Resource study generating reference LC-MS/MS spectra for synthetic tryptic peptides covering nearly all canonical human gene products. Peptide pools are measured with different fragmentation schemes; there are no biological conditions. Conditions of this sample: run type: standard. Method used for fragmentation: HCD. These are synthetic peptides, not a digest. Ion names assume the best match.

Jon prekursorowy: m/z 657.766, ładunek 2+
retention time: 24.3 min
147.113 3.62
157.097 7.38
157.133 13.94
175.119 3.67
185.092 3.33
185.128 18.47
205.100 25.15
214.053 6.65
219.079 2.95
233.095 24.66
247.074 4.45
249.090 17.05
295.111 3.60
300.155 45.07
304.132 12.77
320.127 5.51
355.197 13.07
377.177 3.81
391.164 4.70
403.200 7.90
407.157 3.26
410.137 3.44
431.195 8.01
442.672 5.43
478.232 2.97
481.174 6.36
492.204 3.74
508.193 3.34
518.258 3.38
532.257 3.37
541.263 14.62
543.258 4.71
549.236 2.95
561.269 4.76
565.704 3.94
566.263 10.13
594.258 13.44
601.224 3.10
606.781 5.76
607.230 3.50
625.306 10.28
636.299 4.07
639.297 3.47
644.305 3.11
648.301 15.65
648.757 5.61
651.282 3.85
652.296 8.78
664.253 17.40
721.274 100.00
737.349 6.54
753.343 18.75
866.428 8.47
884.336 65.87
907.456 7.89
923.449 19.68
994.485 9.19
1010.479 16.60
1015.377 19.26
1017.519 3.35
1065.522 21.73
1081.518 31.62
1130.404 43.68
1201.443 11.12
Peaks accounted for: 157.133 (a2); 175.119 (y1); 185.128 (b2); 219.079 (internal-DM-CO); 247.074 (internal-DM); 295.111 (internal-MY); 300.155 (b3); 377.177 (y3); 403.200 (a4); 410.137 (internal-DMY); 431.195 (b4); 442.672 (y8^2); 481.174 (internal-ADMY); 492.204 (y4); 508.193 (y9^2); 565.704 (y10^2); 566.263 (a5); 594.258 (b5); 601.224 (y11^2); 607.230 (y5); 648.757 (parent-H2O^2); 651.282 (b6); 664.253 (y6); 721.274 (y7); 884.336 (y8); 1015.377 (y9); 1130.404 (y10); 1201.443 (y11)
Leading candidate: LADMYGGDDSDR [confident, 99%]
Elemental formula: C52H79N15O23S | Bond coverage: 10 of 11 | Precursor neutral mass: 1313.517 Da | Residues the ladder does not order: S10-D11